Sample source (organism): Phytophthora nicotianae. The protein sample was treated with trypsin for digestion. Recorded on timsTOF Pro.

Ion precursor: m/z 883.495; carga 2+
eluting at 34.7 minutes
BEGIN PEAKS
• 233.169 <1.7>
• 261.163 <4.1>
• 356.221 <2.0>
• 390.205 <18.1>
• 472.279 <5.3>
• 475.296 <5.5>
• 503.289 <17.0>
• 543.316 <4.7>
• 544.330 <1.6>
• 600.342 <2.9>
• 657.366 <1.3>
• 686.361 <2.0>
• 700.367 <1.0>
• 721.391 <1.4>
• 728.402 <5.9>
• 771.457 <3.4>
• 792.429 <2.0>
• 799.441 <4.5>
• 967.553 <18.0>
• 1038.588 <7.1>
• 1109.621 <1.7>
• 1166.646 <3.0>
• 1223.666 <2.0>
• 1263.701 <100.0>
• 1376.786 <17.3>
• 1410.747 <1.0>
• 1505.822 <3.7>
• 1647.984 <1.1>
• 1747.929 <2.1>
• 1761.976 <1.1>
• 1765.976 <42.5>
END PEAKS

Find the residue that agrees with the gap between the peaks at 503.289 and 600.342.
Observed difference: 97.053. Matching residue: proline (P). Residue mass: 97.053.

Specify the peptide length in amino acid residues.
17 amino acid residues.

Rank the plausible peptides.
FLELPGAAPVEVAPEVK
Confidence: 99%

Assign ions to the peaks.
* 472.279 = y4
* 543.316 = y5
* 967.553 = y9
* 1038.588 = y10
* 1109.621 = y11
* 1166.646 = y12
* 1263.701 = y13
* 1376.786 = y14
* 1505.822 = y15
* 261.163 = b2
* 390.205 = b3
* 503.289 = b4
* 600.342 = b5
* 657.366 = b6
* 728.402 = b7
* 799.441 = b8
* 1223.666 = b12
* 233.169 = a2
* 475.296 = a4
* 1765.976 = precursor
* 356.221 = int LEL

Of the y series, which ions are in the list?
y4, y5, y9, y10, y11, y12, y13, y14 and y15.

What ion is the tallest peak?
The signal at m/z 1263.701 is annotated y13: the last 13 residues (PGAAPVEVAPEVK), charge 1+.

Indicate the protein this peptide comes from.
NTF2 domain-containing protein (L914_06101, W2NMB2), residues 140 to 156; number of other genes with the same peptide: 5.